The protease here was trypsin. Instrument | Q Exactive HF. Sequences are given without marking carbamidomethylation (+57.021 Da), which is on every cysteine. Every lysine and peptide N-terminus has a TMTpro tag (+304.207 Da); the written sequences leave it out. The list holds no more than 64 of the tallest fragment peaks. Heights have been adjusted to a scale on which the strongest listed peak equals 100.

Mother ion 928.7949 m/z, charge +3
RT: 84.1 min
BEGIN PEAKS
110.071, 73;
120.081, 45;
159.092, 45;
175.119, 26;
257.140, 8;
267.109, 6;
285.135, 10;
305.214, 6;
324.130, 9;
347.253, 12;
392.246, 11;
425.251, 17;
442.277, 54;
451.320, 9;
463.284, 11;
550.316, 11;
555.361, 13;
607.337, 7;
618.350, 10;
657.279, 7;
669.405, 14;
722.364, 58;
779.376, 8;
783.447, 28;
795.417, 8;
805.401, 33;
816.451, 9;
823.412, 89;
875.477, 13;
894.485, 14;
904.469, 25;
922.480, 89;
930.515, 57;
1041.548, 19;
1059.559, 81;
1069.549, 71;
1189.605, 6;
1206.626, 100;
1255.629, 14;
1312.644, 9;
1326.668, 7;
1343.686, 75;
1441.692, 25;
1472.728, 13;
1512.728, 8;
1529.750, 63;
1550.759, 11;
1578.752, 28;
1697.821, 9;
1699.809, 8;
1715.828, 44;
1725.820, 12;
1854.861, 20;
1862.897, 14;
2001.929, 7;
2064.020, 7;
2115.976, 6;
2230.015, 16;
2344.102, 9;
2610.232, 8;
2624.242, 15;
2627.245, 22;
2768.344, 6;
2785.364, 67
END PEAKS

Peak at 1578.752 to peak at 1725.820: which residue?
Peak-to-peak difference 147.068; matches phenylalanine (F), residue mass 147.068.

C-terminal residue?
Arginine (R).

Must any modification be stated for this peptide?
None.

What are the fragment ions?
175.119: y1
442.277: y4
555.361: y5
669.405: y6
783.447: y7
930.515: y8
1059.559: y9
1206.626: y10
1343.686: y11
1472.728: y12
1529.750: y13
1715.828: y14
1862.897: y15
392.246: b1
463.284: b2
550.316: b3
607.337: b4
722.364: b5
823.412: b6
922.480: b7
1069.549: b8
1255.629: b9
1312.644: b10
1441.692: b11
1578.752: b12
1725.820: b13
1854.861: b14
2001.929: b15
2115.976: b16
2230.015: b17
425.251: y4-NH3
1041.548: y9-H2O
1189.605: y10-NH3
1326.668: y11-NH3
1512.728: y13-NH3
1697.821: y14-H2O
805.401: b6-H2O
904.469: b7-H2O
795.417: a6
894.485: a7
1550.759: a12
257.140: int(HF-CO)
267.109: int(EH)
285.135: int(HF)
324.130: int(GEH)
110.071: immonium H
120.081: immonium F
159.092: immonium W
305.214: whole tag

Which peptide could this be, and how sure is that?
  SASGDTVFWGEHFEFNNLPAVR: 0.99

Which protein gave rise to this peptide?
Ras/Rap GTPase-activating protein SynGAP (Syngap1, Q9QUH6), residues 300 to 321; the same sequence is also encoded elsewhere (other genes: 1).

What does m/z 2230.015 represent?
The ion b17 accounts for m/z 2230.015: the first 17 residues (SASGDTVFWGEHFEFNN), charge 1+.

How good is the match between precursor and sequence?
m/z calculated: 928.7949. Resulting error: 0.0 ppm.

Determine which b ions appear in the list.
b1, b2, b3, b4, b5, b6, b7, b8, b9, b10, b11, b12, b13, b14, b15, b16 and b17.